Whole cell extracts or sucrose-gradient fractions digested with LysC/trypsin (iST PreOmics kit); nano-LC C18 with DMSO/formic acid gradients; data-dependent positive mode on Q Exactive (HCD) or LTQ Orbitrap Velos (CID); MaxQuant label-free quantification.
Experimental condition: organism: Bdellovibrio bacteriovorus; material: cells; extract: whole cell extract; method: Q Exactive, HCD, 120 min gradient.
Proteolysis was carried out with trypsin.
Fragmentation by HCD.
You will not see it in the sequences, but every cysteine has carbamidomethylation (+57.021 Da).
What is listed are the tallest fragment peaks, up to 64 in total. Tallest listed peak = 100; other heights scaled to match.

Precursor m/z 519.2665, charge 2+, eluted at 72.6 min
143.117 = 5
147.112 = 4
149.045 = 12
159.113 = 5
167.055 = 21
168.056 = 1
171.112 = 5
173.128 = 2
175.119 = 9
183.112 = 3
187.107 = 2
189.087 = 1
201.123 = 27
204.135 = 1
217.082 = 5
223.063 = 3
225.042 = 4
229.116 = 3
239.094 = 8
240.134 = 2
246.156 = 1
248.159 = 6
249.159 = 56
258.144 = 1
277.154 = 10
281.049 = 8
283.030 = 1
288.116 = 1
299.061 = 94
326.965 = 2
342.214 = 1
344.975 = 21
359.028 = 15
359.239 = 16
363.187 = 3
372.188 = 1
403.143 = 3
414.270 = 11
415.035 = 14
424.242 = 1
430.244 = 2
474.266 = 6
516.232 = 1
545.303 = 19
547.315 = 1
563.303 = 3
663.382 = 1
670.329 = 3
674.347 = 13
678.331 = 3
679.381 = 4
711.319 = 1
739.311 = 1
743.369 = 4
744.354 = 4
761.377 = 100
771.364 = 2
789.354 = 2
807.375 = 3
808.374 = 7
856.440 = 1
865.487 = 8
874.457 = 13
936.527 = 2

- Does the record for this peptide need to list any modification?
  None to report.

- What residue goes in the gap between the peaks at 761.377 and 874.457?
  A residue mass of 113.084, that of leucine or isoleucine (L/I), matches the observed gap of 113.080.

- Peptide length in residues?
  Length: 9 residues.

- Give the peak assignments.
  175.119 (y_1+ +R), 246.156 (y_2+ +A), 359.239 (y_3+ +L), 474.266 (y_4+ +D), 545.303 (y_5+ +A), 674.347 (y_6+ +E), 761.377 (y_7+ +S), 874.457 (y_8+ +L), 277.154 (b_2+ +YL), 342.214 (y_3-NH3+), 743.369 (y_7-H2O+), 744.354 (y_7-NH3+), 372.188 (y_7-H2O++), 249.159 (a_2+), 173.128 (int. LS-CO), 183.112 (int. LS-H2O), 189.087 (int. SE-CO), 201.123 (int. LS), 217.082 (int. SE), 288.116 (int. SEA), 403.143 (int. SEAD)

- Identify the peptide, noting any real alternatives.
  1. YLSEADLAR: firm, 99%
Looks chimeric with: DLEDSIDTK, charge 2, m/z 518.25; its peaks: 147.112 (y_1+), 229.116 (b_2+), 248.159 (y_2+), 363.187 (y_3+), 563.303 (y_5+), 678.331 (y_6+), 807.375 (y_7+)